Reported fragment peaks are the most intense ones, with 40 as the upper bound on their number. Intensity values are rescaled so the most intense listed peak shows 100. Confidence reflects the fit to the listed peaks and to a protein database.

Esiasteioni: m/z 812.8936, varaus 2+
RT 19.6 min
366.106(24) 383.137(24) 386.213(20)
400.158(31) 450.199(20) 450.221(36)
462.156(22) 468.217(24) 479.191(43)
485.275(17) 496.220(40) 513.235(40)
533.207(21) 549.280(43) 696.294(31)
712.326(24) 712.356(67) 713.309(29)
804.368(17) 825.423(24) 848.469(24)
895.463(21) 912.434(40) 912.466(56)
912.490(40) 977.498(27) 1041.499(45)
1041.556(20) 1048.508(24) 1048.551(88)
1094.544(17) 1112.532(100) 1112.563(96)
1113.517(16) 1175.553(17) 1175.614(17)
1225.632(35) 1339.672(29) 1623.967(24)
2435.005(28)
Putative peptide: GNNNIAESIYVQM(+15.99)R 0.99
Modifications: oxidation on M13; Elemental formula: C67H109N21O24S; Theoretical neutral mass: 1623.7675 Da; Bonds covered: 9 of 13; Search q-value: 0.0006; Residues the ladder does not order: G1-N3, Q12-R14
Interpreted peaks:
y9 1112.532
y5 712.356
y7 912.466
y8 1041.499
y4 549.280
b5-NH3 496.220
b5 513.235
y3 450.221
y10 1225.632
b4 400.158
b7-NH3 696.294
b7 713.309
y11 1339.672
y8-CH4SO 977.498
b4-NH3 383.137
y6 825.423
y3-CH4SO 386.213
precursor-NH3^2 804.368
b11 1175.553
y9-H2O 1094.544

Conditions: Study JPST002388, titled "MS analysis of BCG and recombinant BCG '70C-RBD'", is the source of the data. Recorded for this sample: organism: Mycobacterium bovis BCG; medium: Sauton medium; extract: SDS-PAGE gel band, in-gel trypsin digest. The digestion used trypsin. The instrument used was TripleTOF 5600.